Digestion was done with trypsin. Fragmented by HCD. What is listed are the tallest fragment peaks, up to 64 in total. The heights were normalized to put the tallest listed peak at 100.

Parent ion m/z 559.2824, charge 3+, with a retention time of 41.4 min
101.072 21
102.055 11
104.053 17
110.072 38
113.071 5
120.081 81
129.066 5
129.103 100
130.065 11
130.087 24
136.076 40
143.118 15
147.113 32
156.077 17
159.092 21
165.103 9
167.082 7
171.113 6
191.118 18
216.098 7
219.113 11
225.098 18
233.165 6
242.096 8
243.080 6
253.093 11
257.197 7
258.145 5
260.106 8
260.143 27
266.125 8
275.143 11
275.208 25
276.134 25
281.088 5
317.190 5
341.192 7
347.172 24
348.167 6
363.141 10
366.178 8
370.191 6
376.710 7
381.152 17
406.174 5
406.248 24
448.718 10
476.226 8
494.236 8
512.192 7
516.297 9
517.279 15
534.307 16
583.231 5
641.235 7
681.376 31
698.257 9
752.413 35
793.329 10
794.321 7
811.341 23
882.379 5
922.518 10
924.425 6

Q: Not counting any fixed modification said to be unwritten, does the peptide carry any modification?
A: Yes, the peptide is modified: deamidation on N2.

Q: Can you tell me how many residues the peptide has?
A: 14 residues long.

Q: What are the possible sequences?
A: LN(deam)HQMEGLAFQMKK
Confidence: 0.95

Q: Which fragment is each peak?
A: 101.07 = immonium Q; 102.06 = immonium E; 104.05 = immonium M; 110.07 = immonium H; 120.08 = immonium F; 129.10 = y(1)-18; 130.09 = y(1)-17; 143.12 = internal-GL-28; 147.11 = y(1); 171.11 = internal-GL; 191.12 = internal-AF-28; 219.11 = internal-AF; 225.10 = internal-N(deam)H-28; 253.09 = internal-N(deam)H; 257.20 = y(2)-18; 260.11 = internal-QM; 260.14 = internal-MK; 266.13 = internal-HQ; 275.21 = y(2); 276.13 = internal-FQ; 341.19 = y(5)(2+); 347.17 = internal-AFQ; 348.17 = b(3)-18; 366.18 = b(3); 376.71 = y(6)(2+); 381.15 = internal-N(deam)HQ; 406.17 = b(7)(2+); 406.25 = y(3); 476.23 = b(4)-18; 494.24 = b(4); 512.19 = internal-N(deam)HQM; 516.30 = y(4)-18; 517.28 = y(4)-17; 534.31 = y(4); 681.38 = y(5); 752.41 = y(6); 793.33 = b(7)-18; 794.32 = b(7)-17; 811.34 = b(7); 922.52 = y(8); 924.43 = b(8)

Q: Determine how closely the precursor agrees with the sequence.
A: Calculated m/z 559.2813 implies an error of +1.9 ppm.